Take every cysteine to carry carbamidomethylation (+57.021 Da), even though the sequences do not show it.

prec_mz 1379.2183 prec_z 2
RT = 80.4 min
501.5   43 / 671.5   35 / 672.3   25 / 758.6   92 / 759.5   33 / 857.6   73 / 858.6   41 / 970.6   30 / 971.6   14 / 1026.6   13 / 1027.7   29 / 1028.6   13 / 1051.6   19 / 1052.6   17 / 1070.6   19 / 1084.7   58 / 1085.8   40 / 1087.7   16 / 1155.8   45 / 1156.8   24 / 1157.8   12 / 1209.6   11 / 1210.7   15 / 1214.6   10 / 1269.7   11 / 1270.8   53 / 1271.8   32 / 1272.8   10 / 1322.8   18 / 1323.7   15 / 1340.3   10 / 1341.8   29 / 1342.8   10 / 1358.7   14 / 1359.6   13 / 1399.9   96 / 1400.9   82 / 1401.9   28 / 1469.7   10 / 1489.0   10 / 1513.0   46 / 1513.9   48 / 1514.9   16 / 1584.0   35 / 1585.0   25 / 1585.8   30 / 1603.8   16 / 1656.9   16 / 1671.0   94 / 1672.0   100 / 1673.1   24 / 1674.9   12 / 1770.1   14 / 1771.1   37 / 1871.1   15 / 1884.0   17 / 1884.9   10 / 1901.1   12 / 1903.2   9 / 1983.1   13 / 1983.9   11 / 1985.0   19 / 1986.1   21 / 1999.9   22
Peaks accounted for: 501.5 = y4; 671.5 = y6; 758.6 = y7; 857.6 = y8; 1027.7 = y10; 1084.7 = y11; 1155.8 = y12; 1270.8 = y13; 1399.9 = y14; 1513.0 = y15; 1584.0 = y16; 1671.0 = y17; 1770.1 = y18; 1871.1 = y19; 1087.7 = b10; 1358.7 = b13; 1901.1 = b19; 1070.6 = b10-17; 1341.8 = b13-17; 1469.7 = b14-18; 1585.8 = b15-17; 1656.9 = b16-17; 1884.0 = b19-17; 1983.1 = b20-17; 970.6 = y9 or b9-18; 759.5 = y7+i; 858.6 = y8+i; 1028.6 = y10+i; 1085.8 = y11+i; 1156.8 = y12+i; 1271.8 = y13+i; 1342.8 = b13-17+i; 1359.6 = b13+i; 1400.9 = y14+i; 1513.9 = y15+i; 1585.0 = y16+i; 1672.0 = y17+i; 1884.9 = b19-17+i; 1983.9 = b20-17+i
First choice: TTVDQVENTVSAIEDAGGLVSGIVLNR (confidence 0.99)
Precursor error: +1.0 ppm
Share of listed intensity explained: 77%
Cleavages seen: 14 of 26
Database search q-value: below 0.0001
Protein's organism: Cutibacterium granulosum
Measured neutral mass: 2756.422 Da

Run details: The biological source of the sample is Cutibacterium granulosum DSM 20700. Protease: trypsin. Instrument = Orbitrap Fusion Lumos; fragmentation = CID. Expect fragment mass errors of up to 0.5 m/z.